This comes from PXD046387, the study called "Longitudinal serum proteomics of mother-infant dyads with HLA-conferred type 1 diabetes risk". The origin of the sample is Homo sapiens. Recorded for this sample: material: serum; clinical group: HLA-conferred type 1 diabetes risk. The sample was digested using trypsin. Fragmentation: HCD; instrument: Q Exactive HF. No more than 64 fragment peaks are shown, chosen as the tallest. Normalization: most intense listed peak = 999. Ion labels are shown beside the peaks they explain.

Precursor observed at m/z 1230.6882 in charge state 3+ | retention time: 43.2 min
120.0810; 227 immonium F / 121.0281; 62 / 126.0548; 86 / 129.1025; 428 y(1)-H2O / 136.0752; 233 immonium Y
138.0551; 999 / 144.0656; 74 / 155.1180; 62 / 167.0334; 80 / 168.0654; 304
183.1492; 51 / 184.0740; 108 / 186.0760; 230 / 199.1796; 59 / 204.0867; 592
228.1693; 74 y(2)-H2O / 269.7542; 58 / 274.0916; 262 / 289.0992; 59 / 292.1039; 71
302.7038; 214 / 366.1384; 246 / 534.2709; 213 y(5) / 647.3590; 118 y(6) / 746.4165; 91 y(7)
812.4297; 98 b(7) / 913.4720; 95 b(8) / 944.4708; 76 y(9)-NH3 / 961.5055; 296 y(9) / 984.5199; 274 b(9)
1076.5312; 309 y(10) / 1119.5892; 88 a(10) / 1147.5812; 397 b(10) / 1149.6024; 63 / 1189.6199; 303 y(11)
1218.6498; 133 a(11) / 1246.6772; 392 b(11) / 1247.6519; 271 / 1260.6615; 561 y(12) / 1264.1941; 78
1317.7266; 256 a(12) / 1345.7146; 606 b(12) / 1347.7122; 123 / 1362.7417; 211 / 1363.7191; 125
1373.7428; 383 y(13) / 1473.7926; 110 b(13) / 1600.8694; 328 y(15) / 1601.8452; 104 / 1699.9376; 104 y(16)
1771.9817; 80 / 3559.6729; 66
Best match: RAPSTWLTAYVVKVFSLAVNLIAIDSQVLC[+57.0215]GAVK (prob. 99%)
Modifications: carbamidomethylation on C30; Chemical formula: C170H277N43O46S; Mass error: +1.3 ppm; Share of listed intensity explained: 57%; Stretches of unproven order: R1-L7, V14-A18, N20-L21, S26-Q27, C30-K34